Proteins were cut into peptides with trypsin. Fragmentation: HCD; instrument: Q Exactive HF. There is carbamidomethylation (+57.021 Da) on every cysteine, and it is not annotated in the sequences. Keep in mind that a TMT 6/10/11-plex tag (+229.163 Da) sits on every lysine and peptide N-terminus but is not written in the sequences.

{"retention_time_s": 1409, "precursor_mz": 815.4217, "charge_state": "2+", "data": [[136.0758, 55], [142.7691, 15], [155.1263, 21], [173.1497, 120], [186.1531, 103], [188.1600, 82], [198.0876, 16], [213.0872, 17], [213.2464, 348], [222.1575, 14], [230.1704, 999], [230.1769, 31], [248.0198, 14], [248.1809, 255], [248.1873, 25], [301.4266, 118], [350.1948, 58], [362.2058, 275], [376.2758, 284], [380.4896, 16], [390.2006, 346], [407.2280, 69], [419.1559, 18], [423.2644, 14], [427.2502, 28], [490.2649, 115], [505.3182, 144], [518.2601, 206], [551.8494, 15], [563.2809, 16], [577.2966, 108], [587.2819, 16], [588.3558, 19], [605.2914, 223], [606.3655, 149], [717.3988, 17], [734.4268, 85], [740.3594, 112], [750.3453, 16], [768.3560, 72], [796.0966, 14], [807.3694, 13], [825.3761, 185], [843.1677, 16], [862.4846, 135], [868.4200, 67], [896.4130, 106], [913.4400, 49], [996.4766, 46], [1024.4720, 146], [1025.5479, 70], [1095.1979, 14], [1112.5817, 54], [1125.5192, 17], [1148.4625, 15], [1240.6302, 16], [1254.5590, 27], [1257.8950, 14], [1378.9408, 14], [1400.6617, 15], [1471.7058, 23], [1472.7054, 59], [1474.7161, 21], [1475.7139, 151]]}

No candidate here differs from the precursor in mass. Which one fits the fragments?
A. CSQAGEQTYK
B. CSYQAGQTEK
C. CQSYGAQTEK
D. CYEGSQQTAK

Selected: C, CQSYGAQTEK. Compare the matched b and y ions: 7 for A, 13 for B, 17 for C and 4 for D.

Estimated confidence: 99%
Explained peaks: 136.0758 Imm-Y, 230.1704 intact tag, 362.2058 a1, 376.2758 y1, 390.2006 b1, 490.2649 a2, 505.3182 y2, 518.2601 b2, 577.2966 a3, 587.2819 b3-H2O, 588.3558 y3-H2O, 605.2914 b3, 606.3655 y3, 717.3988 y4-NH3, 734.4268 y4, 740.3594 a4, 750.3453 b4-H2O, 768.3560 b4, 807.3694 b5-H2O, 825.3761 b5, 862.4846 y6, 868.4200 a6, 896.4130 b6, 996.4766 a7, 1024.4720 b7, 1025.5479 y7, 1112.5817 y8, 1125.5192 b8, 1240.6302 y9, 1254.5590 b9